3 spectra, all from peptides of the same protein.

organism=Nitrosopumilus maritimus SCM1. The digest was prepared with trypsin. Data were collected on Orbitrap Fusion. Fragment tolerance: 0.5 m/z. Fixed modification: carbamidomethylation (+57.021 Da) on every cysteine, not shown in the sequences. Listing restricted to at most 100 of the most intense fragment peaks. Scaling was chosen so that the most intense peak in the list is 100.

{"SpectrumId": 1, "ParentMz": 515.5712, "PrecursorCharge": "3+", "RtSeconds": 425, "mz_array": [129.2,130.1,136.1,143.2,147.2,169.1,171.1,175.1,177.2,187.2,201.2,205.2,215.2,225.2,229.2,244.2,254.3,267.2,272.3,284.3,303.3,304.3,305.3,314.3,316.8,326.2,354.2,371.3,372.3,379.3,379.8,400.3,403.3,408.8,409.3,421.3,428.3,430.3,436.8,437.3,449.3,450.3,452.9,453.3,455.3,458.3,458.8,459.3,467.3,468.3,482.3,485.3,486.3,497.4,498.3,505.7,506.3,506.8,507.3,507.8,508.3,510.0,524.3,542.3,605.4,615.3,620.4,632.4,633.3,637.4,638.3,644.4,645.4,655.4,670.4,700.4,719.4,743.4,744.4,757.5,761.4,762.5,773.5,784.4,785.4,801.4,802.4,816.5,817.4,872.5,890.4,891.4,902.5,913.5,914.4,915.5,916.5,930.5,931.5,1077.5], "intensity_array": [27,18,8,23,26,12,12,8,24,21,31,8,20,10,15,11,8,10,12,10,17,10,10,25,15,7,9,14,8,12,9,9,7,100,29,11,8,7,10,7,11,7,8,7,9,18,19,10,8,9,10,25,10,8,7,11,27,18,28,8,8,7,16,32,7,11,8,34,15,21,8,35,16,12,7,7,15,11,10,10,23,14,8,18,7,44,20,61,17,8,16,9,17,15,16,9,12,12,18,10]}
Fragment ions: 147.2 is y1 +K, 284.3 is y2 +H, 371.3 is y3 +S, 485.3 is y4 +N, 632.4 is y5 +F, 761.4 is y6 +E, 890.4 is y7 +E, 326.2 is b3 +TSH, 455.3 is b4 +E, 542.3 is b5 +S, 655.4 is b6 +I, 784.4 is b7 +E, 913.5 is b8 +E, 129.2 is y1-H2O, 267.2 is y2-NH3, 354.2 is y3-NH3, 467.3 is y4-H2O, 468.3 is y4-NH3, 615.3 is y5-NH3, 171.1 is b2-H2O, 524.3 is b5-H2O, 637.4 is b6-H2O, 486.3 is y4 M+1, 633.3 is y5 M+1, 638.3 is b6-H2O M+1, 762.5 is y6 M+1, 785.4 is b7 M+1, 891.4 is y7 M+1
Likeliest peptide: TSHESIEEFNSHK
How sure: 0.99

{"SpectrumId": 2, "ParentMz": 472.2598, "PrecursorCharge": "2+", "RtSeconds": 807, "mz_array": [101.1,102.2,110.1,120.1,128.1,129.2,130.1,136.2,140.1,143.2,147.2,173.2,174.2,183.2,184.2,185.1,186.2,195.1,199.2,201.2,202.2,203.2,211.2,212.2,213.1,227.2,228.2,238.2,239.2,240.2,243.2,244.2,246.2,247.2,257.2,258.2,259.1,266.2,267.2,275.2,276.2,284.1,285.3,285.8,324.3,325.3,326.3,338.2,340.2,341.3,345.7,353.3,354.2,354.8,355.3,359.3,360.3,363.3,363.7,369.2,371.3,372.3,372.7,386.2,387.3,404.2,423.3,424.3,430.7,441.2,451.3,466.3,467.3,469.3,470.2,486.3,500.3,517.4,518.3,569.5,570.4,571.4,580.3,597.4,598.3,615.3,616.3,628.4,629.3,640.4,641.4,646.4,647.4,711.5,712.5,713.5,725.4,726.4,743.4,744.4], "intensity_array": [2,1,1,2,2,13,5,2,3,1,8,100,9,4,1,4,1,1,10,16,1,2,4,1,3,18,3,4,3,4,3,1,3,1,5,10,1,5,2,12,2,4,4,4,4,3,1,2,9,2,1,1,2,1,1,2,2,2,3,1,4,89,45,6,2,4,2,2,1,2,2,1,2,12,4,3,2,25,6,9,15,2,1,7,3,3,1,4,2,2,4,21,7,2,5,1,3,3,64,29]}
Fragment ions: 147.2 is y1 +K, 275.2 is y2 +Q, 404.2 is y3 +E, 517.4 is y4 +L, 646.4 is y5 +E, 743.4 is y6 +P, 372.3 is y6²⁺, 201.2 is b2 +SL, 129.2 is y1-H2O, 257.2 is y2-H2O, 258.2 is y2-NH3, 386.2 is y3-H2O, 628.4 is y5-H2O, 725.4 is y6-H2O, 726.4 is y6-NH3, 183.2 is b2-H2O, 173.2 is a2, 641.4 is a6, 518.3 is y4 M+1, 647.4 is y5 M+1, 744.4 is y6 M+1
Likeliest peptide: SLPELEQK
How sure: 0.99

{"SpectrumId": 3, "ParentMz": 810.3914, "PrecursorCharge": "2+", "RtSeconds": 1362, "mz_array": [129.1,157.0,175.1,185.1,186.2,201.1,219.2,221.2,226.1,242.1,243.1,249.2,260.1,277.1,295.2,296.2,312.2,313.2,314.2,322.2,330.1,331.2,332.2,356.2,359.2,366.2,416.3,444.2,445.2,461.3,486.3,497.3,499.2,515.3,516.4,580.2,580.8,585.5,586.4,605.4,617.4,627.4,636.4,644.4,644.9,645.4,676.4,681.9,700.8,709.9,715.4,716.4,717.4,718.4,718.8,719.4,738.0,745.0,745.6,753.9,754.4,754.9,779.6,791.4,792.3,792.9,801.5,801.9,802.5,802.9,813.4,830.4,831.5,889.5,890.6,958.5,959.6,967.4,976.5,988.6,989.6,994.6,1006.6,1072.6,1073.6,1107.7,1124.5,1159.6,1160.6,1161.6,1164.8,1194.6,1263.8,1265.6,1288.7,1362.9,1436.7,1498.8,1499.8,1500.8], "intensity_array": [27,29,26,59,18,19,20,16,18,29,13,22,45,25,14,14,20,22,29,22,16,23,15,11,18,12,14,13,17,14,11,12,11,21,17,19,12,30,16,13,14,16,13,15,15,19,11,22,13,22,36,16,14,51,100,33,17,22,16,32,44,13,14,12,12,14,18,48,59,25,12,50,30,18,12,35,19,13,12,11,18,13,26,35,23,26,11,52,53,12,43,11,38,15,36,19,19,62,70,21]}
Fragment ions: 175.1 is y1 +R, 322.2 is y2 +F, 586.4 is y4 +TY, 715.4 is y5 +E, 830.4 is y6 +D, 958.5 is y7 +K, 1072.6 is y8 +N, 1159.6 is y9 +S, 1288.7 is y10 +E, 644.9 is y10²⁺, 718.4 is y11²⁺ +F, 753.9 is y12²⁺ +A, 185.1 is b2 +LA, 332.2 is b3 +F, 461.3 is b4 +E, 813.4 is y6-NH3, 314.2 is b3-H2O, 644.4 is b6-H2O, 645.4 is b6-NH3, 801.5 is parent-H2O²⁺, 716.4 is y5 M+1, 831.5 is y6 M+1, 959.6 is y7 M+1, 1073.6 is y8 M+1
Likeliest peptide: LAFESNKDETYFR
How sure: 0.99

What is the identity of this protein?
Regulatory protein ArsR (Nmar_1628, A9A646).

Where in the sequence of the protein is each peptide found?
TSHESIEEFNSHK (147-159), SLPELEQK (359-366), LAFESNKDETYFR (484-496).

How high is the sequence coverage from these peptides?
Coverage: 34 of 723 residues, 5%.